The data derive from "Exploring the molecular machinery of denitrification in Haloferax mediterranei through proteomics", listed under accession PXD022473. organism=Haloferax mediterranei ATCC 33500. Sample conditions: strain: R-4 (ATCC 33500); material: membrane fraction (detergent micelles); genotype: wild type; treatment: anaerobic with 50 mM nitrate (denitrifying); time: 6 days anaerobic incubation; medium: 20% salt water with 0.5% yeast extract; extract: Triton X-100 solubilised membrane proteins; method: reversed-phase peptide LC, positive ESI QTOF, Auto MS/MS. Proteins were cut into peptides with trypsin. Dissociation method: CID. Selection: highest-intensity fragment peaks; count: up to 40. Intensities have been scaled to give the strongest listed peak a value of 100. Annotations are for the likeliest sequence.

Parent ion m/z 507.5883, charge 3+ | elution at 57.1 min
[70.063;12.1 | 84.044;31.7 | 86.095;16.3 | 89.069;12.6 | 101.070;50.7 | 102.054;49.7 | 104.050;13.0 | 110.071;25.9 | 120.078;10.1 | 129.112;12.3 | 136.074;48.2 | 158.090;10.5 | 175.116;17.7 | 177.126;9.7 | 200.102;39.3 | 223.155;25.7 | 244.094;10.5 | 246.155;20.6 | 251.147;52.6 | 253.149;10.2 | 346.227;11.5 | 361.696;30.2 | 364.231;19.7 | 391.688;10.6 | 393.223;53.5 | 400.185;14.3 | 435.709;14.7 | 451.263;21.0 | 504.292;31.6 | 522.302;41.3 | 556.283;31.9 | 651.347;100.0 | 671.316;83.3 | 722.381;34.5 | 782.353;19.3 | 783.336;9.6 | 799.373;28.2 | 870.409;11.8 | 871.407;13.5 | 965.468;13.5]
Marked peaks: 651.347 is b6; 671.316 is y5; 393.223 is y3; 251.147 is b2; 101.070 is immonium Q; 102.054 is immonium E; 136.074 is immonium Y; 522.302 is b5; 200.102 is internal-AQ; 722.381 is b7; 556.283 is y4; 84.044 is immonium E-H2O; 504.292 is b5-H2O; 361.696 is b7++; 799.373 is y6; 110.071 is immonium H; 223.155 is a2; 451.263 is b4; 246.155 is y2; 364.231 is b3; 782.353 is y6-NH3; 175.116 is y1; 86.095 is immonium L/I; 435.709 is y7++; 400.185 is y6++; 965.468 is b9; 129.112 is immonium R; 870.409 is y7; 346.227 is b3-H2O; 158.090 is y1-NH3; 244.094 is internal-QD; 120.078 is immonium F
Plausible peptides:
#1 HLLSAEAQDYFAR: high
PTMs: none
Molecular formula: C68H101N19O21
Monoisotopic mass: 1519.7419 Da
Intensity explained: 91%
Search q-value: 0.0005